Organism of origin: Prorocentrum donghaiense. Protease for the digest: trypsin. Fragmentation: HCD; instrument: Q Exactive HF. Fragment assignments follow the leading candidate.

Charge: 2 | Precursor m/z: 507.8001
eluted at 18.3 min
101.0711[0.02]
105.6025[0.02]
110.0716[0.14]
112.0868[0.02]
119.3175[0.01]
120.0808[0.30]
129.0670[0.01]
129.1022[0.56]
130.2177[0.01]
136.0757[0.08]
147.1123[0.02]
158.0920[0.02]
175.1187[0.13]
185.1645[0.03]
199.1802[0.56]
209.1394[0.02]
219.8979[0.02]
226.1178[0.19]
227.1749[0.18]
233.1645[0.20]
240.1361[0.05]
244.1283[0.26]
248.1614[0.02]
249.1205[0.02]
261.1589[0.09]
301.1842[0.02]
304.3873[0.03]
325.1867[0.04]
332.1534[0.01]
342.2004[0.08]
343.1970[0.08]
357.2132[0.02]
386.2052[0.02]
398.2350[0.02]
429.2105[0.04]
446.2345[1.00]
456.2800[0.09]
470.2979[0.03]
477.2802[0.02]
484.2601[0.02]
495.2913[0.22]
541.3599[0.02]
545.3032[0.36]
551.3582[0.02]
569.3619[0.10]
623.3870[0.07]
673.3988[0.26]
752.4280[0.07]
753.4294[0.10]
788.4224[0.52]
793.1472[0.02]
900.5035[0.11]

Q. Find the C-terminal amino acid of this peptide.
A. Arginine, i.e. R.

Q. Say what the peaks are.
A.
112.0868  immonium R-17
158.0920  y1-17
175.1187  y1
199.1802  a2
227.1749  b2
244.1283  int. DK
332.1534  y3-17
342.2004  b3
343.1970  int. DKV
357.2132  int. LDK
386.2052  y7-17^2
429.2105  y4-17
446.2345  y4
456.2800  int. LDKV
470.2979  b4
545.3032  y5
551.3582  b5-18
569.3619  b5
673.3988  y6
788.4224  y7

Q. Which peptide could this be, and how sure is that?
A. LLDKVPSSR
Posterior probability: 0.99

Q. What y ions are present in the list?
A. y1, y4, y5, y6 and y7.